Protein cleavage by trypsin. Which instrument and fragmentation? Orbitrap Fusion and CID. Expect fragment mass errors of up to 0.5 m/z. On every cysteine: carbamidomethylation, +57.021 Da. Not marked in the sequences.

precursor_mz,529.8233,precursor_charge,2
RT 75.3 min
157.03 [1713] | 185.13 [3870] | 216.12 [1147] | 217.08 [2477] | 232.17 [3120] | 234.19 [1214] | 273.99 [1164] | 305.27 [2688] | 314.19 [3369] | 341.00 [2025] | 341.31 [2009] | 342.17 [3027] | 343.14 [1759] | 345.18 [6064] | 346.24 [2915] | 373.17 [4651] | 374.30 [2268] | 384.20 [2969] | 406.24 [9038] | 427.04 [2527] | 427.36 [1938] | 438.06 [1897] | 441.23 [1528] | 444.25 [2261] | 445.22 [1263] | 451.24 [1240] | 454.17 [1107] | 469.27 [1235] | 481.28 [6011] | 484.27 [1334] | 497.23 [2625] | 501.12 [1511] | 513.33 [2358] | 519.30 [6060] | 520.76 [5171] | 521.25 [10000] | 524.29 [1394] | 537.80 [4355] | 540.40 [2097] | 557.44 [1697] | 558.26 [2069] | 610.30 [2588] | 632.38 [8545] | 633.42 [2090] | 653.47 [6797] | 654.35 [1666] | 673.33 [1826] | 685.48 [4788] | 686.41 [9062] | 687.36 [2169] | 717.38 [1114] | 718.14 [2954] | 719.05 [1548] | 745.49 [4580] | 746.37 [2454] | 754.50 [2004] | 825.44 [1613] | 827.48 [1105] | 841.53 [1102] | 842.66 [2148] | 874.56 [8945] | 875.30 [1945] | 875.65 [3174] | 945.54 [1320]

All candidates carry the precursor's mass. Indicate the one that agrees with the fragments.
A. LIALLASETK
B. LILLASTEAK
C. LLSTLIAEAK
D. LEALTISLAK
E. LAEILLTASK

Candidate E, LAEILLTASK.

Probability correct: 0.99
Ions assigned:
- 185.13: b2
- 216.12: y2-18
- 217.08: y2-17
- 234.19: y2
- 305.27: y3
- 314.19: b3
- 373.17: y7^2+
- 406.24: y4
- 427.36: b4
- 519.30: y5
- 520.76: precursor-18^2+
- 540.40: b5
- 632.38: y6
- 633.42: y6 isotope
- 653.47: b6
- 654.35: b6 isotope
- 745.49: y7
- 746.37: y7 isotope
- 754.50: b7
- 825.44: b8
- 874.56: y8
- 945.54: y9